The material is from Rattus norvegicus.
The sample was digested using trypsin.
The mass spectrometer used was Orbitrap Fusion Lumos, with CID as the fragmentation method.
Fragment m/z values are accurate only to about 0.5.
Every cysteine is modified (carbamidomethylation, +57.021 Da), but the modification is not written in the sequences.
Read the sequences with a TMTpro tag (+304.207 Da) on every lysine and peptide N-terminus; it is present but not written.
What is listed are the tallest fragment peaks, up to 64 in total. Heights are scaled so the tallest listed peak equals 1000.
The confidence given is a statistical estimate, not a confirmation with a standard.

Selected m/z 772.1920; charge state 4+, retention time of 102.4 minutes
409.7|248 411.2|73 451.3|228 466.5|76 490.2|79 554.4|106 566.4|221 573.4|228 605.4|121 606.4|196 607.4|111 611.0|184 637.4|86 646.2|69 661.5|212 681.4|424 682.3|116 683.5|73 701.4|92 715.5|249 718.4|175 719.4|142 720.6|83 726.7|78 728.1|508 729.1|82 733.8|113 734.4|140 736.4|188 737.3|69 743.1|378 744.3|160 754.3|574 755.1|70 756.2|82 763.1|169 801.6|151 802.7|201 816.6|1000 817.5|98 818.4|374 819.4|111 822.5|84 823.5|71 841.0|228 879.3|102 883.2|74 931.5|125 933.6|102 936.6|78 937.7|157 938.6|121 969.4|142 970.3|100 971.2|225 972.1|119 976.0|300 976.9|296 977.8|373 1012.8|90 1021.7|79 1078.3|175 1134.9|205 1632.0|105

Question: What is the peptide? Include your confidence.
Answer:
1) LKEQLTYFPPDTLLHDDK [0.99]

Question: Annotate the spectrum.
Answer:
ion	m/z
y1 +K	451.3
y2 +D	566.4
y3 +D	681.4
y4 +H	818.4
y4^2	409.7
y5 +L	931.5
y5^2	466.5
y7^2 +TL	573.4
y10^2 +PPD	728.1
y11^2 +F	801.6
y12^2 +Y	883.2
y13^2 +T	933.6
b3^2 +LKE	490.2
b4^2 +Q	554.4
b5^2 +L	611.0
b6^2 +T	661.5
b7^2 +Y	743.1
b8 +F	1632.0
b8^2	816.6
b11^2 +PPD	971.2
b12^2 +T	1021.7
b13^2 +L	1078.3
b14^2 +L	1134.9
b15^3 +H	802.7
b16^3 +D	841.0
b17^3 +D	879.3
b12-H2O^2	1012.8
a2	822.5
y3 M+1	682.3
y4 M+1	819.4